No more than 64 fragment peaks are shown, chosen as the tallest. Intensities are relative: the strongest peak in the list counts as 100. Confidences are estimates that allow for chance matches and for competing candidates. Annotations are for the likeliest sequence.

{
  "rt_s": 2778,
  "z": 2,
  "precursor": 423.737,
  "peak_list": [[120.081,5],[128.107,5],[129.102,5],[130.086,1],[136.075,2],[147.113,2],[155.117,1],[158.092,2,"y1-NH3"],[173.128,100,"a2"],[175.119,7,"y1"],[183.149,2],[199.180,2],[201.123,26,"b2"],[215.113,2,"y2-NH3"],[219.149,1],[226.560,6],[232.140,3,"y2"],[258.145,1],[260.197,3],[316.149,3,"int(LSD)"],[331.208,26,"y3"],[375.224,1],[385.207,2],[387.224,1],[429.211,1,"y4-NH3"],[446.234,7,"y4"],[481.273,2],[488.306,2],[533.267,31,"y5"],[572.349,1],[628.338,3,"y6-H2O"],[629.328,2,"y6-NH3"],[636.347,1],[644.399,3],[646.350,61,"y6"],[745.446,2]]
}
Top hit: SILSDVGR (99%)
PTMs: none | Monoisotopic mass: 845.4607 Da | Bond coverage: 6 of 7 | Source protein: PLP-dependent aminotransferase family protein (CBS1_01045, A0ABX5QUP2) | Residues: 5-12 | Species: Fervidobacterium changbaicum | Observed mass: 845.459 Da | Termini: one end was not made by the enzyme

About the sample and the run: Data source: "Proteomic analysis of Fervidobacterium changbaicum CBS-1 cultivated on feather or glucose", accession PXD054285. The origin of the sample is Fervidobacterium changbaicum. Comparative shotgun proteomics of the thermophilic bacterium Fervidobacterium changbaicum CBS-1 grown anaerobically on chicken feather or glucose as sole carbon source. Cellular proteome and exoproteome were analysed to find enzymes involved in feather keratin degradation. The sample: strain: CBS-1; genome: CP026721. Digestion of the proteins employed trypsin. MS/MS acquired on Orbitrap Exploris 480.